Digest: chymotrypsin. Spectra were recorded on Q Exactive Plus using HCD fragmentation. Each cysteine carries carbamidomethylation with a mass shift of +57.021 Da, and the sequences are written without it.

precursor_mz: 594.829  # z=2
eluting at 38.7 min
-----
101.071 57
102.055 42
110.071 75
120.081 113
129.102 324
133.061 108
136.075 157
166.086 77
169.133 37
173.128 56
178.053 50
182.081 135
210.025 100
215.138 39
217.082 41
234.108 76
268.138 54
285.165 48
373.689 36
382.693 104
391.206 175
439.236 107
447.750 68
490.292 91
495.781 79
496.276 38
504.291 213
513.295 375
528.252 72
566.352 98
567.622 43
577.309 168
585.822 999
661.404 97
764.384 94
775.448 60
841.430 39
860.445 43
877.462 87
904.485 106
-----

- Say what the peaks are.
  101.071 [a_1] | 102.055 [imm(E)] | 136.075 [imm(Y)] | 182.081 [y_1] | 268.138 [b_2-17] | 285.165 [b_2] | 382.693 [b_6-17(2+)] | 391.206 [b_6(2+)] | 439.236 [b_7-17(2+)] | 447.750 [b_7(2+)] | 495.781 [b_8-17(2+)] | 504.291 [b_8(2+)] | 528.252 [b_4] | 585.822 [prec-18(2+)] | 661.404 [y_5] | 764.384 [b_6-17] | 775.448 [y_6] | 877.462 [b_7-17] | 904.485 [y_7]

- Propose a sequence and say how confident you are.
  QRENPRLIY
Posterior probability: 99%
Not ruled out: none found

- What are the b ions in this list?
  b2, b4, b6, b7 and b8.

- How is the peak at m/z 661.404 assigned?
  mz=661.404; ion=y_5; description=the last 5 residues (PRLIY), charge 1+